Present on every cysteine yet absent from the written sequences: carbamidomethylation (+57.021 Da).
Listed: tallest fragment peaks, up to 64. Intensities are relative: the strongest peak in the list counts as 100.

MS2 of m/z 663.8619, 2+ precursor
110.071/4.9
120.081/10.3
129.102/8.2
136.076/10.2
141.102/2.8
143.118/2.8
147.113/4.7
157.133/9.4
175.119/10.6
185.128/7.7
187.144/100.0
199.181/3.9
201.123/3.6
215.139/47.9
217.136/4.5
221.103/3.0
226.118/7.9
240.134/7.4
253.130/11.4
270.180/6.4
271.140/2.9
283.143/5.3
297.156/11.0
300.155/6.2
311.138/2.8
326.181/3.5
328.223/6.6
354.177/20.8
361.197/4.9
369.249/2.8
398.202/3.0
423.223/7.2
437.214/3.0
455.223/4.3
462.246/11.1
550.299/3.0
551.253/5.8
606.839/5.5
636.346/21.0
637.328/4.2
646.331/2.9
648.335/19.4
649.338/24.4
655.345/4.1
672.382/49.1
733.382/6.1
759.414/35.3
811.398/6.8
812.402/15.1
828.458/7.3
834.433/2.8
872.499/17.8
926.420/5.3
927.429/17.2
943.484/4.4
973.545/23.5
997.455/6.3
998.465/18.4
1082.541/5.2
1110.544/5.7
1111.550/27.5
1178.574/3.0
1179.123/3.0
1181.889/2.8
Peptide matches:
- [Gln->pyro-Glu]-QK[GG]TLSPITWR [confident]
Mods: cyclisation to pyroglutamate on the N-terminus and a diglycine remnant of ubiquitin on K2
Molecular formula: C60H95N17O17
Theoretical neutral mass: 1325.7092 Da
Precursor error: +0.0 ppm
Explained intensity: 27%
Bond coverage: 7 of 9
From protein: stearoyl-CoA 9-desaturase (A0A0F7SQH3)
Neutral mass: 1325.709 Da
Order taken from the database: Q1-K2, P6-I7
Fragment matches: y1 (175.119) | a2 (326.181) | b2 (354.177) | y2 (361.197) | b3-H2O (437.214) | b3 (455.223) | y3 (462.246) | b4-H2O (550.299) | b5-H2O (637.328) | b5 (655.345) | y5 (672.382) | y6 (759.414) | y7 (872.499) | y8 (973.545)
Probably co-isolated: TILADYPQFEK/2 at m/z 662.84, with y1 (147.113) | b2 (215.139) | b3 (328.223) | y3 (423.223) | y5 (648.335) | y6 (811.398) | y7 (926.420) | y8 (997.455) | y9 (1110.544) | b10 (1178.574)

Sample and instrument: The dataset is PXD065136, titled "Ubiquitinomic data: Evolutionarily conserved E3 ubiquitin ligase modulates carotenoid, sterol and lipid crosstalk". Source species: Phaffia rhodozyma. Conditions of this sample: strain: CBS 6938; genotype: wild type; material: cells; time: 12 h culture; extract: K-ε-GG ubiquitin remnant peptide enrichment. The digest was prepared with trypsin. The instrument was Q Exactive HF-X, and the fragmentation method was HCD.